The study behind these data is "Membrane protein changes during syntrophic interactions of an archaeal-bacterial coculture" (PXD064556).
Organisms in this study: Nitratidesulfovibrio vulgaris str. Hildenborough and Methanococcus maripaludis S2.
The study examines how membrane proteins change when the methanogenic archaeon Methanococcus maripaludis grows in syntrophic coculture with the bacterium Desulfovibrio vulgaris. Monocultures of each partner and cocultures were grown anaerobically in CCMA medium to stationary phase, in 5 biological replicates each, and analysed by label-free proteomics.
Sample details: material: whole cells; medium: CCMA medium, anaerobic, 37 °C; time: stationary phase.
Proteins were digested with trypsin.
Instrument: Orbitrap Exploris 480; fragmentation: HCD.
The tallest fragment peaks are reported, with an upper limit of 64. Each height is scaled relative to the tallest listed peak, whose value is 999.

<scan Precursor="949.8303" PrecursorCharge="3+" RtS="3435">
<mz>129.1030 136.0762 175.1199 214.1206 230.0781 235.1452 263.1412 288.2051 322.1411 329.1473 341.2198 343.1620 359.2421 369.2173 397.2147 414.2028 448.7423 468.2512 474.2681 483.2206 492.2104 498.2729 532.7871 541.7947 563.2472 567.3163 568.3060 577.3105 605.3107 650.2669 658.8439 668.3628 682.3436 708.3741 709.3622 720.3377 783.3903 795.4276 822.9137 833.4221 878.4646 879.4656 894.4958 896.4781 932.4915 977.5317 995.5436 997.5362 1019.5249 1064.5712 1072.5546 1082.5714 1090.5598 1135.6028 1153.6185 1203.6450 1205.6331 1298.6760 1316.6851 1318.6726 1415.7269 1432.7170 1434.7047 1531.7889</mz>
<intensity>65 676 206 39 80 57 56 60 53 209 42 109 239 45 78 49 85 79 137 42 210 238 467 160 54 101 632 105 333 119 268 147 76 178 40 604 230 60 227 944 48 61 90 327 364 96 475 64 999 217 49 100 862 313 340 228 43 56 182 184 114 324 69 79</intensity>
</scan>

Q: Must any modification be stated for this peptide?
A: Negative.

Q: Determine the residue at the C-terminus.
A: The residue is arginine (R).

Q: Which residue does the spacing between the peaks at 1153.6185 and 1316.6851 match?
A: The observed gap, 163.0666, agrees with the residue mass of tyrosine (Y), 163.0633.

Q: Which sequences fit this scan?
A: TPGIEAVDLVSAYVNDLASVLDMDAIR - 0.90; or PTGIEAVDLVSAYVNDLASVLDMDAIR - 0.10
The peaks leave doubt about the order of one residue pair.

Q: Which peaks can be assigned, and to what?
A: 136.0762 -> imm(Y), 175.1199 -> y1+, 214.1206 -> internal-VN, 230.0781 -> internal-ND, 235.1452 -> internal-YV-CO, 263.1412 -> internal-YV, 288.2051 -> y2+, 322.1411 -> internal-SAY, 329.1473 -> internal-VND, 341.2198 -> a4+, 343.1620 -> internal-NDL, 359.2421 -> y3+, 369.2173 -> b4+, 414.2028 -> internal-NDLA, 468.2512 -> internal-PGIEA, 474.2681 -> y4+, 492.2104 -> internal-YVND, 567.3163 -> internal-PGIEAV, 605.3107 -> y5+, 668.3628 -> b7+, 720.3377 -> y6+, 783.3903 -> b8+, 833.4221 -> y7+, 878.4646 -> b9-H2O+, 896.4781 -> b9+, 932.4915 -> y8+, 977.5317 -> b10-H2O+, 995.5436 -> b10+, 1019.5249 -> y9+, 1064.5712 -> b11-H2O+, 1072.5546 -> y10-H2O+, 1082.5714 -> b11+, 1090.5598 -> y10+, 1135.6028 -> b12-H2O+, 1153.6185 -> b12+, 1203.6450 -> y11+, 1298.6760 -> b13-H2O+, 1316.6851 -> b13+, 1318.6726 -> y12+, 1432.7170 -> y13+, 1531.7889 -> y14+

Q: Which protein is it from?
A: Phosphoglucomutase, alpha-D-glucose phosphate-specific (pgm, Q72C56, Nitratidesulfovibrio vulgaris), residues 200 to 226.

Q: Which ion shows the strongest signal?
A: For m/z 1019.5249, the assignment is y9+: the last 9 residues (SVLDMDAIR), charge 1+.